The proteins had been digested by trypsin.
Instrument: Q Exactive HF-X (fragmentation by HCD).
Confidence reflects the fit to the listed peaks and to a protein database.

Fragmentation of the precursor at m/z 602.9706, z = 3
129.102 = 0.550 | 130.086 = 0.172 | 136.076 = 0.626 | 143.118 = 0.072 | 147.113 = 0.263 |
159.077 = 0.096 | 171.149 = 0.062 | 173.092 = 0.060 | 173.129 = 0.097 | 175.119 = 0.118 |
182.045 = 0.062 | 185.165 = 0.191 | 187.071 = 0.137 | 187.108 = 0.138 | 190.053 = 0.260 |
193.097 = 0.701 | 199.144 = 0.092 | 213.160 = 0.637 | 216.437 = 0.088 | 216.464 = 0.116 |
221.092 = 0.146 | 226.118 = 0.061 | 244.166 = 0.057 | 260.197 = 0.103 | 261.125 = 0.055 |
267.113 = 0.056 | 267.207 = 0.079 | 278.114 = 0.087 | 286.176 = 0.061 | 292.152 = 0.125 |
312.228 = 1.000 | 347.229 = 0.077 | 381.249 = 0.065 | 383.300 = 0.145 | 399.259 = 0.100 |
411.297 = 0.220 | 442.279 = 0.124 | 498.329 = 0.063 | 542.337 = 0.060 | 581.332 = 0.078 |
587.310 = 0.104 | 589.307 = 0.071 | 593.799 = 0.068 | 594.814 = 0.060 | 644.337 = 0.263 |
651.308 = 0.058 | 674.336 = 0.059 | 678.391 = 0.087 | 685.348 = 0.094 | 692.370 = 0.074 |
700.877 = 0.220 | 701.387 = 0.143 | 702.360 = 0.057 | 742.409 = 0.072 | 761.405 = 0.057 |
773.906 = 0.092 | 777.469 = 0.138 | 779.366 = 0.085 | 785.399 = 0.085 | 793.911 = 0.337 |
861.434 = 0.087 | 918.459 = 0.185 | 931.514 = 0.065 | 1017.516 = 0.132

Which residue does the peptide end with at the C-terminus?
K, that is, lysine.

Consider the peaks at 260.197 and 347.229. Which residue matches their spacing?
A residue mass of 87.032, that of serine (S), matches the observed gap of 87.032.

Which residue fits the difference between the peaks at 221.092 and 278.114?
The spacing of 57.022 matches glycine (G), whose residue mass is 57.021.

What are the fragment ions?
147.113 = y1; 260.197 = y2; 347.229 = y3; 931.514 = y8; 587.310 = y11^2; 644.337 = y12^2; 700.877 = y13^2; 793.911 = y15^2; 221.092 = b2; 278.114 = b3; 129.102 = y1-H2O; 130.086 = y1-NH3; 286.176 = y5-H2O^2; 692.370 = y13-NH3^2; 785.399 = y15-NH3^2; 193.097 = a2; 136.076 = imm(Y)

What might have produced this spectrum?
GYGEINGNAGEREISLK - 99%

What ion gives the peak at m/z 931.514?
m/z: 931.514 | Ion: y8 | Description: the last 8 residues (GEREISLK), charge 1+

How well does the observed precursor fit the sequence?
With a calculated m/z of 602.9709, the error comes to -0.5 ppm.